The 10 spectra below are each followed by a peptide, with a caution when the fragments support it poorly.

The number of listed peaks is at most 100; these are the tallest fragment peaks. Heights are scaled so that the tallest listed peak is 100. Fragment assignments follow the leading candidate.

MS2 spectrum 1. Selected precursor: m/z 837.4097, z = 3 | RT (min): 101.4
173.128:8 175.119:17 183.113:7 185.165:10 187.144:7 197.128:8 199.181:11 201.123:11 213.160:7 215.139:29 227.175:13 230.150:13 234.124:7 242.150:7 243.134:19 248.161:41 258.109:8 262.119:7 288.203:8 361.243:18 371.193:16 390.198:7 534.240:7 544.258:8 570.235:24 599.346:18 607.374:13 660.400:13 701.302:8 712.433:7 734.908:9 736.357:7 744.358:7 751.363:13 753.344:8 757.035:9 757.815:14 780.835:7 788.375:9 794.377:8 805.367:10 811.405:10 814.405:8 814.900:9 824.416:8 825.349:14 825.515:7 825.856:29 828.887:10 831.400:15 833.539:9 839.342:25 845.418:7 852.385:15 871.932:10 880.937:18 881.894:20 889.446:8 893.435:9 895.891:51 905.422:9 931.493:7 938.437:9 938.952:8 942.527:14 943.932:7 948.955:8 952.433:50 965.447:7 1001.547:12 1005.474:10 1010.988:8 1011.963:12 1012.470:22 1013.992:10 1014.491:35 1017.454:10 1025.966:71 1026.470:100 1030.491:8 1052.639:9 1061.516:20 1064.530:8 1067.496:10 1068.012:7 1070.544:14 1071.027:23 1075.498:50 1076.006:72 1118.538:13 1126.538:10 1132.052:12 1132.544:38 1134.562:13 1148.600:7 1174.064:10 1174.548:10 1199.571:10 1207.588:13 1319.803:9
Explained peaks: 248.161 -> y2 +TK, 361.243 -> y3 +L, 607.374 -> y5 +FV, 833.539 -> y7 +LI, 811.405 -> y13²⁺, 1013.992 -> y16²⁺ +NQY, 1070.544 -> y17²⁺ +L, 1134.562 -> y18²⁺ +Q, 243.134 -> b2 +LE, 371.193 -> b3 +Q, 889.446 -> b7, 230.150 -> y2-H2O, 1005.474 -> y16-NH3²⁺, 1061.516 -> y17-H2O²⁺, 215.139 -> a2, 831.400 -> parent-H2O³⁺
Proposed peptide: LEQLNQYPDFNNYLIFVLTK with a calcium ion in place of two protons (+37.947 Da); the site is not settled (prob. 0.40)
Observed mass: 2509.207 Da

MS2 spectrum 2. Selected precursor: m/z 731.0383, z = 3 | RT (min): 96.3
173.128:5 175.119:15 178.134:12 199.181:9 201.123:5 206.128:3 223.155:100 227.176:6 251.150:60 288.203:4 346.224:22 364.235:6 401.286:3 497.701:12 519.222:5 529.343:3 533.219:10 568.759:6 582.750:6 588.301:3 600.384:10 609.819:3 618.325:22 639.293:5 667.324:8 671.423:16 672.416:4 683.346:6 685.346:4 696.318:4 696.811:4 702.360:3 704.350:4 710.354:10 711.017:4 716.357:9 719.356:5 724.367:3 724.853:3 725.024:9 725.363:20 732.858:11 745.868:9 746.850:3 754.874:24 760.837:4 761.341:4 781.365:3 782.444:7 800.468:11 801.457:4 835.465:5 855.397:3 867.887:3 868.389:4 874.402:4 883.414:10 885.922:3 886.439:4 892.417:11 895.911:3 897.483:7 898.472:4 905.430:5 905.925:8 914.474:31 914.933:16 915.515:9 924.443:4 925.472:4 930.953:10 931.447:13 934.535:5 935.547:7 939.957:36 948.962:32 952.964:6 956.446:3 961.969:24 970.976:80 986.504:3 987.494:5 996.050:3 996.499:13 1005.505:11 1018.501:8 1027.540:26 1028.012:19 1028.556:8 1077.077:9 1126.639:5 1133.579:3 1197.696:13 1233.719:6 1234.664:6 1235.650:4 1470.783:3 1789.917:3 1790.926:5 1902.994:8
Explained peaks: 175.119 -> y1 +R, 288.203 -> y2 +L, 401.286 -> y3 +I, 529.343 -> y4 +Q, 600.384 -> y5 +A, 671.423 -> y6 +A, 800.468 -> y7 +E, 1126.639 -> y10 +VLN, 1197.696 -> y11 +A, 704.350 -> y13²⁺ +GD(k), 754.874 -> y14²⁺ +T, 885.922 -> y16²⁺ +FD, 970.976 -> y18²⁺ +LG, 1027.540 -> y19²⁺ +I, 685.346 -> y19³⁺, 251.150 -> b2 +HI, 364.235 -> b3 +L, 683.346 -> b6 +GFD, 497.701 -> b9²⁺ +TGD(k), 533.219 -> b10²⁺ +A, 582.750 -> b11²⁺ +V, 639.293 -> b12²⁺ +L, 696.318 -> b13²⁺ +N, 760.837 -> b14²⁺ +E, 895.911 -> b17²⁺ +AAQ, 782.444 -> y7-H2O, 897.483 -> y8-NH3, 667.324 -> y12-NH3²⁺, 745.868 -> y14-H2O²⁺, 905.430 -> y17-H2O²⁺, 905.925 -> y17-NH3²⁺, 961.969 -> y18-H2O²⁺, 1018.501 -> y19-H2O²⁺, 346.224 -> b3-H2O, 223.155 -> a2, 725.024 -> parent-H2O³⁺, 725.363 -> parent-NH3³⁺, 199.181 -> internal IL-CO, 227.176 -> internal IL, 761.341 -> b14²⁺+i
Proposed peptide: HILGFDTGDAVLNEAAQILR plus a potassium ion in place of a proton (+37.956 Da), site not determined (prob. 0.90)
Observed mass: 2190.093 Da

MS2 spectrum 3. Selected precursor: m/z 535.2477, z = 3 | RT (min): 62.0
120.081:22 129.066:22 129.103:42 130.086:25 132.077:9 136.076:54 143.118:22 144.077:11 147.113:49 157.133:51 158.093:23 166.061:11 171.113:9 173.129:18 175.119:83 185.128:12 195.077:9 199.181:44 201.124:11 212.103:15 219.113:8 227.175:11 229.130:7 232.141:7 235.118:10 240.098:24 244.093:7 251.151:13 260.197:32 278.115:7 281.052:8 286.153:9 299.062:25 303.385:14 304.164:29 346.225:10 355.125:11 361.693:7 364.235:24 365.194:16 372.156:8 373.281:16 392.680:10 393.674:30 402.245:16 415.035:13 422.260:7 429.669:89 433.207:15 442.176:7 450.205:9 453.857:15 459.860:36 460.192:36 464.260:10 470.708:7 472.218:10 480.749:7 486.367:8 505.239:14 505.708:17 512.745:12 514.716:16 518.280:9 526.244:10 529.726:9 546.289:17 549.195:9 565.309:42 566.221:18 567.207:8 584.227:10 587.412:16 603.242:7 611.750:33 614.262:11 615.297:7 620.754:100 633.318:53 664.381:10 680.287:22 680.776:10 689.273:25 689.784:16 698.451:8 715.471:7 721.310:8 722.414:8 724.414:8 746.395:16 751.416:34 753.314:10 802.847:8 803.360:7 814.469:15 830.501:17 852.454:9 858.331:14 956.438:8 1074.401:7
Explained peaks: 175.119 -> y1 +R, 304.164 -> y2 +E, 433.207 -> y3 +E, 546.289 -> y4 +L, 633.318 -> y5 +S, 746.395 -> y6 +I, 514.716 -> y8²⁺ +E(ca)D, 620.754 -> y10²⁺ +PD, 459.860 -> y11³⁺ +H, 227.175 -> b2 +LI, 364.235 -> b3 +H, 372.156 -> b6²⁺ +PDE(ca), 858.331 -> b7 +D, 429.669 -> b7²⁺, 529.726 -> b9²⁺ +IS, 158.093 -> y1-NH3, 286.153 -> y2-H2O, 365.194 -> y6-NH3²⁺, 505.708 -> y8-H2O²⁺, 611.750 -> y10-H2O²⁺, 680.287 -> y11-H2O²⁺, 680.776 -> y11-NH3²⁺, 346.225 -> b3-H2O, 199.181 -> a2, 460.192 -> y11³⁺+i
Proposed peptide: LIHPDEDISLEER and a calcium ion in place of two protons (+37.947 Da), position not fixed by the fragments (prob. 0.90)
Observed mass: 1602.721 Da

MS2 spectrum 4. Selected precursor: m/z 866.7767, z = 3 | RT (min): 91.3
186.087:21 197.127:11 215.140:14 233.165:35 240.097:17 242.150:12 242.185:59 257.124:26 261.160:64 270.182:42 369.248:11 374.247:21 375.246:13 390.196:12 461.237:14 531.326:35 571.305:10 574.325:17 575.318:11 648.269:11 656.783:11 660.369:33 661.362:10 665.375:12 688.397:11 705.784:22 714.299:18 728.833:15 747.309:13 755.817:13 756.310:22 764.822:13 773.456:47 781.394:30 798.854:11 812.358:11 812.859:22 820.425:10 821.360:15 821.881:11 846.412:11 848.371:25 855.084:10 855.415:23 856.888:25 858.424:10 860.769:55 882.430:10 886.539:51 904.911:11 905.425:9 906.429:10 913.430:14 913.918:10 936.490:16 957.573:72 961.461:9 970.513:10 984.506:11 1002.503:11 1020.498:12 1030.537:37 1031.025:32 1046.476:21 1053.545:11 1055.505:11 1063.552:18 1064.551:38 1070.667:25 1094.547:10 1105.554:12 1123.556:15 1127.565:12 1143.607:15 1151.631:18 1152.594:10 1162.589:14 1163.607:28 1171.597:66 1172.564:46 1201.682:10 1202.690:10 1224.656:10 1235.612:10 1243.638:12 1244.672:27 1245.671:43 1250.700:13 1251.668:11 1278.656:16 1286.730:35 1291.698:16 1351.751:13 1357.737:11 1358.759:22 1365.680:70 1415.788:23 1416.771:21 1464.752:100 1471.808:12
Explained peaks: nothing assigned
Proposed peptide: not identified
Observed mass: 2597.308 Da

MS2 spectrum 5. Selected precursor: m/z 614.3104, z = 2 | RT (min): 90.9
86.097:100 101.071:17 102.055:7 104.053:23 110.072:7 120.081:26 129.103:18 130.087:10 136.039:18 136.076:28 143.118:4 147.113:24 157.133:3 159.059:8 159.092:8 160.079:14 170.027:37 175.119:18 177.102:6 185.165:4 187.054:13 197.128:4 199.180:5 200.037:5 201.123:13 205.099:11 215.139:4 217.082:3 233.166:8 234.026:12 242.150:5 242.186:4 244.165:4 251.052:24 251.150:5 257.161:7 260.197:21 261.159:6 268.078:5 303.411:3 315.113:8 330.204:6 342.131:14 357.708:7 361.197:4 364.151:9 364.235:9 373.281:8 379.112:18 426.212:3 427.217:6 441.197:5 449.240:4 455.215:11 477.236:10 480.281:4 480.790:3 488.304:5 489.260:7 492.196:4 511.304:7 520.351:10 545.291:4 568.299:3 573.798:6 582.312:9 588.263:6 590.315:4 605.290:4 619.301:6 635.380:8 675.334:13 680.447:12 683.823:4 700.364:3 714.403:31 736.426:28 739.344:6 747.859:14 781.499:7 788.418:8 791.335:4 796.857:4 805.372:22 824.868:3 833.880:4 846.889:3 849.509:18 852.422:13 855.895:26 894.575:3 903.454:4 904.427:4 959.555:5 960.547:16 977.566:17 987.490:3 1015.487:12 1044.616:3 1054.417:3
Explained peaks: 147.113 -> y1 +K, 260.197 -> y2 +L, 373.281 -> y3 +I, 520.351 -> y4 +F, 635.380 -> y5 +D, 736.426 -> y6 +T, 849.509 -> y7 +L, 977.566 -> y8 +Q, 251.052 -> b2 +CM(ox), 379.112 -> b3 +Q, 492.196 -> b4 +L, 129.103 -> y1-H2O, 130.087 -> y1-NH3, 242.186 -> y2-H2O, 959.555 -> y8-H2O, 960.547 -> y8-NH3, 480.281 -> y8-H2O²⁺, 187.054 -> b2-CH4SO, 315.113 -> b3-CH4SO, 791.335 -> b7-CH4SO, 904.427 -> b8-CH4SO, 582.312 -> parent-CH4SO²⁺, 364.151 -> internal TDF, 477.236 -> internal LTDF, 86.097 -> immonium L/I, 101.071 -> immonium Q, 104.053 -> immonium M, 120.081 -> immonium F
Proposed peptide: CM(ox)QLTDFILK (prob. 0.99)
Error: +1.9 ppm
Matched intensity: 44%
Observed mass: 1226.606 Da
Order taken from the database: C1-M2

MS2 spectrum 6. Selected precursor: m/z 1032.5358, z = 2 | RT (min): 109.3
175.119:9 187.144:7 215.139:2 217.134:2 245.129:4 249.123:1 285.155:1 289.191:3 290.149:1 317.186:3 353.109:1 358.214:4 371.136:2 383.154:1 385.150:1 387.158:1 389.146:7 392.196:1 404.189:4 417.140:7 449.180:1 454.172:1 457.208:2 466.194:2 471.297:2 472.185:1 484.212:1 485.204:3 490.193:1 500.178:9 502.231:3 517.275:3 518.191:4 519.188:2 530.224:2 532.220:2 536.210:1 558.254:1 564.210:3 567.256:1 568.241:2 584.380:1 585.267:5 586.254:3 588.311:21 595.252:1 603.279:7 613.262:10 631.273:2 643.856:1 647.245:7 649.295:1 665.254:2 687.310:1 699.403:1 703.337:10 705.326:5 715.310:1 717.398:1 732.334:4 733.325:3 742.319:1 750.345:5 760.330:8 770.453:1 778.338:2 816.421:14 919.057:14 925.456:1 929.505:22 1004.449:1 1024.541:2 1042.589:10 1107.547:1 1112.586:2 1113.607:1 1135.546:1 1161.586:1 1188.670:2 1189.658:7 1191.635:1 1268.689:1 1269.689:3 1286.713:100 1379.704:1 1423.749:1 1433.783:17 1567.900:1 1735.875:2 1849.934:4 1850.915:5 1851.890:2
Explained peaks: 175.119 -> y1 +R, 290.149 -> y2 +D, 404.189 -> y3 +N, 517.275 -> y4 +I, 588.311 -> y5 +A, 703.337 -> y6 +D, 816.421 -> y7 +L, 929.505 -> y8 +I, 1042.589 -> y9 +I, 1189.658 -> y10 +F, 1286.713 -> y11 +P, 643.856 -> y11²⁺, 1433.783 -> y12 +F, 717.398 -> y12²⁺, 925.456 -> y16²⁺, 215.139 -> b2 +TL, 631.273 -> b6, 778.338 -> b7 +F, 1135.546 -> b10 +PFI, 1269.689 -> y11-NH3, 1735.875 -> y15-NH3, 466.194 -> b5-H2O, 613.262 -> b6-H2O, 760.330 -> b7-H2O, 1004.449 -> b9-H2O, 187.144 -> a2, 603.279 -> a6, 750.345 -> a7, 1107.547 -> a10, 217.134 -> internal FP-CO, 245.129 -> internal FP, 358.214 -> internal PFI, 383.154 -> internal LD(-h2o)DG, 392.196 -> internal FFP, 417.140 -> internal D(-h2o)DGF, 471.297 -> internal PFII, 584.380 -> internal PFIIL, 699.403 -> internal PFIILD
Proposed peptide: TLD(-h2o)DGFFPFIILDAINDR (prob. 0.55); or TLDD(-h2o)GFFPFIILDAINDR (prob. 0.30)
Localization is not certain.
Observed mass: 2063.057 Da

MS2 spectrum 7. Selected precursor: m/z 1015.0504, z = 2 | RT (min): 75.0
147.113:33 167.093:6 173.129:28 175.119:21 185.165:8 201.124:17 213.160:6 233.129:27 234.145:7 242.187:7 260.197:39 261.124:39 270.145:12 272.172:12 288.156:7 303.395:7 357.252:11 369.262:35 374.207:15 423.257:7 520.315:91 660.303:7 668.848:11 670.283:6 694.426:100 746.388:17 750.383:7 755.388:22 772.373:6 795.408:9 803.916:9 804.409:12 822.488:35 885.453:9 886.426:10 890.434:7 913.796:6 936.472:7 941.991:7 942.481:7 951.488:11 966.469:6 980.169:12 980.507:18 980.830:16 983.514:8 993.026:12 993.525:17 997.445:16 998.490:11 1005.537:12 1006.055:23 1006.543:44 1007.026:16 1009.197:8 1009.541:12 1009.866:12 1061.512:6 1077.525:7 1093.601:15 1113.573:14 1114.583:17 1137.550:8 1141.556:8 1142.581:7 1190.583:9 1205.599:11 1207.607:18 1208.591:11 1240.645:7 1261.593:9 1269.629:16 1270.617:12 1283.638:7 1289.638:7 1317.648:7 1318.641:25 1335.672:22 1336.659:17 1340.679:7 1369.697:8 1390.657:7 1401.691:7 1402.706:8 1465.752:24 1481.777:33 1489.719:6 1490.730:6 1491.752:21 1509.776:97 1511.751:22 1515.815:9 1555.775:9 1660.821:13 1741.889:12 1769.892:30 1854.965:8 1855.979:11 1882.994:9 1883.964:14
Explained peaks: 147.113 -> y1 +K, 260.197 -> y2 +I, 423.257 -> y3 +Y, 520.315 -> y4 +P, 936.472 -> y8, 1207.607 -> y11 +PSS, 1335.672 -> y12 +Q, 1660.821 -> y15 +PLD, 213.160 -> b2 +VI, 369.262 -> b3 +R, 694.426 -> b6 +PLD, 822.488 -> b7 +Q, 1093.601 -> b10 +PSS, 1509.776 -> b14, 755.388 -> b14²⁺, 803.916 -> b15²⁺ +P, 1769.892 -> b16 +Y, 885.453 -> b16²⁺, 1882.994 -> b17 +I, 941.991 -> b17²⁺, 242.187 -> y2-H2O, 1190.583 -> y11-NH3, 1317.648 -> y12-H2O, 1318.641 -> y12-NH3, 1491.752 -> b14-H2O, 746.388 -> b14-H2O²⁺, 795.408 -> b15-NH3²⁺, 185.165 -> a2, 1481.777 -> a14, 1741.889 -> a16, 1006.543 -> parent-NH3²⁺, 233.129 -> internal PY-CO, 261.124 -> internal PY, 270.145 -> internal ATP, 374.207 -> internal PYI
Proposed peptide: VIRPLDQPSSFD(-h2o)ATPYIK (prob. 0.55); or VIRPLDQPSSFDAT(-h2o)PYIK (prob. 0.30)
Localization is not certain.
Observed mass: 2028.086 Da

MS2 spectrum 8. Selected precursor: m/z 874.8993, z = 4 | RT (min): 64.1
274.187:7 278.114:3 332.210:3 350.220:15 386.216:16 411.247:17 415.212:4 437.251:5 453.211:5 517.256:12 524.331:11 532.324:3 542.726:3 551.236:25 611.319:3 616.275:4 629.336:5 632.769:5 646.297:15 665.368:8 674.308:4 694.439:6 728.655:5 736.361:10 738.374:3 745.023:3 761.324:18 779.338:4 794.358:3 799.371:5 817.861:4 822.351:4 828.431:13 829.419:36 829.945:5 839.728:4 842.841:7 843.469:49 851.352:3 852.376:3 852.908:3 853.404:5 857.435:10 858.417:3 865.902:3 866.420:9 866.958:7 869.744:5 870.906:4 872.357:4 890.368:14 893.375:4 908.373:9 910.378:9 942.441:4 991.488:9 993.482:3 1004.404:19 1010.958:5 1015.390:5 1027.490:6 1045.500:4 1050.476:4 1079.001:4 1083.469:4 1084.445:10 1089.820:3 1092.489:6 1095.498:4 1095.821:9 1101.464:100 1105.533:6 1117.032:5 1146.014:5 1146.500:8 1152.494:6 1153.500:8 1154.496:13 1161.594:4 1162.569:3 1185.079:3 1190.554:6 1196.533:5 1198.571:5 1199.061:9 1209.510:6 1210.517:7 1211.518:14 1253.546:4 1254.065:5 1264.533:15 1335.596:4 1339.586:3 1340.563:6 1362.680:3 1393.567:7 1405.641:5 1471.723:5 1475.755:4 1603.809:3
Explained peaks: 274.187 -> y2 +VR, 411.247 -> y3 +H, 524.331 -> y4 +I, 694.439 -> y6 +GI, 1146.014 -> y19²⁺, 1196.533 -> y20²⁺ +T, 1253.546 -> y21²⁺ +N, 350.220 -> b3 +IVH, 437.251 -> b4 +S, 665.368 -> b6 +LD, 828.431 -> b7 +Y, 991.488 -> b8 +Y, 1105.533 -> b9 +N, 332.210 -> b3-H2O, 532.324 -> b5-H2O, 646.297 -> b11-H2O²⁺, 1084.445 -> b18-H2O²⁺, 1393.567 -> b23-NH3²⁺
Proposed peptide: IVHSLDYYNTCEYPNEDEM(ox)PNRCGIIHVR (prob. 0.85)
Error: +1.0 ppm
Matched intensity: 18%
Observed mass: 3495.568 Da
Order taken from the database: I1-H3, L5-D6, C11-C23, G24-I25, V28-R29

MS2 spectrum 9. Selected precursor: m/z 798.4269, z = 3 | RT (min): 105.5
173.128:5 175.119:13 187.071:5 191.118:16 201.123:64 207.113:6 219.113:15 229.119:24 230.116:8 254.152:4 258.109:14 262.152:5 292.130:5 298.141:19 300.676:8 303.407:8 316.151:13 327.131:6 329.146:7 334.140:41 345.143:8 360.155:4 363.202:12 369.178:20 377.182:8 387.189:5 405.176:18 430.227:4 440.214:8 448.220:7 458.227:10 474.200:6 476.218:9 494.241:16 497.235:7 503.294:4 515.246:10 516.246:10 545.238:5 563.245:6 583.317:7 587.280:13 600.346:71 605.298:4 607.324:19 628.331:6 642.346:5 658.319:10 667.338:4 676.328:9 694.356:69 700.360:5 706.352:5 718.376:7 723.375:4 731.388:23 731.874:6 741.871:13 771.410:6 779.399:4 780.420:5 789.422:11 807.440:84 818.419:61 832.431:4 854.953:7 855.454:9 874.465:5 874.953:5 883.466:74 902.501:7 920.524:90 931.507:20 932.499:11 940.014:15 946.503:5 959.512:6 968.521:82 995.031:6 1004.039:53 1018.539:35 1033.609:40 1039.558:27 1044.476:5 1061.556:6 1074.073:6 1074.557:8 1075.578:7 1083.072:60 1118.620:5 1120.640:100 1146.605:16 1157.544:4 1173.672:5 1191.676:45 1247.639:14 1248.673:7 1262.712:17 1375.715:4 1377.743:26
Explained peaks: nothing assigned
Proposed peptide: none found
Observed mass: 2392.259 Da

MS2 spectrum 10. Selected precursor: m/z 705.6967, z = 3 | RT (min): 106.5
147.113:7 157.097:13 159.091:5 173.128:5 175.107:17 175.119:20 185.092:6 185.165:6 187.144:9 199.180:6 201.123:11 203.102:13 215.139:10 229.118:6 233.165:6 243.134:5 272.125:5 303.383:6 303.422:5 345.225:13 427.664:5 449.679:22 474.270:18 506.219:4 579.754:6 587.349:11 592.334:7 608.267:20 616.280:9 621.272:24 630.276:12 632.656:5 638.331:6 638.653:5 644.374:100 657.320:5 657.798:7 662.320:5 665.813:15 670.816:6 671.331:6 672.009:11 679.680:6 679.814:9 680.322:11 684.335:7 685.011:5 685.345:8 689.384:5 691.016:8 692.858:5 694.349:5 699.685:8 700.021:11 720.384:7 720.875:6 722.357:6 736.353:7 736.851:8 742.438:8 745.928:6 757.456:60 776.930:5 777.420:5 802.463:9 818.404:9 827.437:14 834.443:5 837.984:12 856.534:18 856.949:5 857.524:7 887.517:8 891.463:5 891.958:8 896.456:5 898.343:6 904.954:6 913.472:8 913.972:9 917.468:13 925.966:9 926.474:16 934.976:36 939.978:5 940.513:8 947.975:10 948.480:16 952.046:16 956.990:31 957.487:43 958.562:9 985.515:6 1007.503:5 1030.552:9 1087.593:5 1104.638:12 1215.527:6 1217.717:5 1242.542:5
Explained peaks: 175.119 -> y1 +R, 345.225 -> y3 +AV, 474.270 -> y4 +E, 587.349 -> y5 +I, 644.374 -> y6 +G, 757.456 -> y7 +L, 856.534 -> y8 +V, 1104.638 -> y10 +FT, 1217.717 -> y11 +I, 692.858 -> y12²⁺ +E(k), 913.472 -> y16²⁺, 956.990 -> y17²⁺ +S, 638.331 -> y17³⁺, 1007.503 -> y18²⁺ +T, 672.009 -> y18³⁺, 203.102 -> b2 +TT, 898.343 -> b8, 1087.593 -> y10-NH3, 904.954 -> y16-NH3²⁺, 947.975 -> y17-H2O²⁺, 948.480 -> y17-NH3²⁺, 185.092 -> b2-H2O, 272.125 -> b3-H2O, 1242.542 -> b11-NH3, 175.107 -> a2, 699.685 -> parent-H2O³⁺, 700.021 -> parent-NH3³⁺, 913.972 -> y16²⁺+i, 957.487 -> y17²⁺+i
Proposed peptide: TTSNDIVEIFTVLGIEAVR with a potassium ion in place of a proton (+37.956 Da) (unlocalised) (prob. 0.90)
Observed mass: 2114.068 Da

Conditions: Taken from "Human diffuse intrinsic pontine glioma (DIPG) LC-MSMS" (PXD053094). The biological source of the sample is Homo sapiens. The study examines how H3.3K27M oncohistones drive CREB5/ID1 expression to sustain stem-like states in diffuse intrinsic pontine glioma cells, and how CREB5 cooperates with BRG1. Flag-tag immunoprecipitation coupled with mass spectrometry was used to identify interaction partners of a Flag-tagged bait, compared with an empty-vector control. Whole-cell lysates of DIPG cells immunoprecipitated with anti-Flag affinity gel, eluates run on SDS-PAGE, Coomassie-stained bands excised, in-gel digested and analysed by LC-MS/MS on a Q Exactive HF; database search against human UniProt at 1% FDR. Sample details: material: anti-Flag immunoprecipitate from whole-cell lysate; extract: Flag affinity pull-down, SDS-PAGE gel bands. Enzymatic digestion was performed using trypsin. For these measurements the instrument was Q Exactive HF and fragmentation was done by HCD.